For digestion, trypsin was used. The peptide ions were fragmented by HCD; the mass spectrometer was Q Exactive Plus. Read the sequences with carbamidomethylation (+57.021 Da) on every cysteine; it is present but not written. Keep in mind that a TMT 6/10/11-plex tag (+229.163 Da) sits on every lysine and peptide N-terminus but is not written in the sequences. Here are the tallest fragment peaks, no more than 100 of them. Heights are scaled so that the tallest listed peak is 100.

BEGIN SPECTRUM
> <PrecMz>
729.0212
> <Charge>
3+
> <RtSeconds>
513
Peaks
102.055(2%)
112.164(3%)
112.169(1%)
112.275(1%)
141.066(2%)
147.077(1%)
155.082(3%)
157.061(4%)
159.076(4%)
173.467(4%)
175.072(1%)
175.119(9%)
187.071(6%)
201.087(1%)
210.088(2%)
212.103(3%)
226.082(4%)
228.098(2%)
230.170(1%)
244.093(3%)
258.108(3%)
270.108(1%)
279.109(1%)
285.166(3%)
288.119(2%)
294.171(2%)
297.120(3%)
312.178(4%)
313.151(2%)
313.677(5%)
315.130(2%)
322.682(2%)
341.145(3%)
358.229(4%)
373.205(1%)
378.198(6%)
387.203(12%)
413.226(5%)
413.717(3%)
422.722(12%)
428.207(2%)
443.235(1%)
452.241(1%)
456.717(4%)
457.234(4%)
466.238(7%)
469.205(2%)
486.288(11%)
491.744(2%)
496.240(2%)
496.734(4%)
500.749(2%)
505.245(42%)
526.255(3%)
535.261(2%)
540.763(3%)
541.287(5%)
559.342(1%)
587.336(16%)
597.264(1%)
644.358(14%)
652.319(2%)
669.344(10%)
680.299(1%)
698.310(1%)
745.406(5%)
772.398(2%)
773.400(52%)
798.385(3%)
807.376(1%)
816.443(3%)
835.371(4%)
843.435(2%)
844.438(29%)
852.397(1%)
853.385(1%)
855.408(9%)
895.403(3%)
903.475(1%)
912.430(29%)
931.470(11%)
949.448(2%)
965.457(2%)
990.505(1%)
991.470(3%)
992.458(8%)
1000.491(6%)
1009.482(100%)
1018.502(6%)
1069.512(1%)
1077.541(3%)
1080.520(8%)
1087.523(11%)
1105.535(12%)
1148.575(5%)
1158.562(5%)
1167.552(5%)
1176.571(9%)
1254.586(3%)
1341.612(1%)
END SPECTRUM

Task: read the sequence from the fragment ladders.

The precursor ion at m/z 729.0212 carries charge 3+, so its neutral mass is 2184.042 Da.

Take water plus a proton (19.018) as the start and read the y series from the C-terminus:
y1 175.119: +156.101 = R
y2 312.178: +137.059 = H
y3 413.226: +101.048 = T
y4 541.287: +128.061 = Q
y5 669.344: +128.057 = Q
y6 798.385: +129.041 = E
y7 855.408: +57.023 = G
y8 912.430: +57.022 = G
y9 1009.482: +97.052 = P
y10 1080.520: +71.038 = A
y11 1167.552: +87.032 = S
y12 1254.586: +87.034 = S
y13 1341.612: +87.026 = S
The whole peptide (MH+) lies 843.44 above the last y ion, matching residues not identified by this step

From the N-terminus, the b series, with one proton (1.007) as its origin:
b1 358.229: +357.222 = Q with the terminal +229.16
b2 486.288: +128.059 = Q
b3 587.336: +101.048 = T
b4 644.358: +57.022 = G
b5 773.400: +129.042 = E
b6 844.438: +71.038 = A
b7 931.470: +87.032 = S
b8 1018.502: +87.032 = S
b9 1105.535: +87.033 = S
b10 1176.571: +71.036 = A

The peptide comes out as QQTGEASSSAPGGEQQTHR, calculated mass 2184.036 Da.

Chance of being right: 99%
Labelled peaks: y9 (1009.482) | b5 (773.400) | y9 2+ (505.245) | b6 (844.438) | y8 (912.430) | b3 (587.336) | b4 (644.358) | b9 (1105.535) | b9-H2O (1087.523) | b7 (931.470) | b2 (486.288) | y5 (669.344) | b10 (1176.571) | y1 (175.119) | y7 (855.408) | y10 (1080.520) | y9-NH3 (992.458) | int. GE (187.071) | b8-H2O (1000.491) | b8 (1018.502) | y11 (1167.552) | y4 (541.287) | b10-H2O (1158.562) | a10 (1148.575) | a5 (745.406) | y3 (413.226) | int. SS-H2O (157.061) | y2 (312.178) | b1 (358.229) | y8 2+ (456.717) | y9-NH3 2+ (496.734) | int. TG (159.076) | int. GGE-H2O (226.082) | int. PGGE (341.145) | a9 (1077.541) | int. GEQ-H2O (297.120) | int. PG (155.082) | y10 2+ (540.763) | y12 (1254.586) | y9-H2O (991.470) | y6 (798.385) | int. GGE (244.093) | a6 (816.443) | int. PGG (212.103) | int. EQ (258.108) | y8-NH3 (895.403) | y9-H2O 2+ (496.240) | y7 2+ (428.207) | imm(E) (102.055) | int. TGE (288.119) | y5-NH3 (652.319) | int. PGGEQ (469.205) | int. SAPG (313.151) | int. GEQ (315.130) | int. TG-H2O (141.066) | whole tag (230.170) | y13 (1341.612) | a7 (903.475) | int. PGGEQQ (597.264) | a8 (990.505) | y14-NH3 2+ (698.310) | int. SS-CO (147.077) | int. TGE-H2O (270.108) | int. SS (175.072) | a3 (559.342) | int. EA (201.087)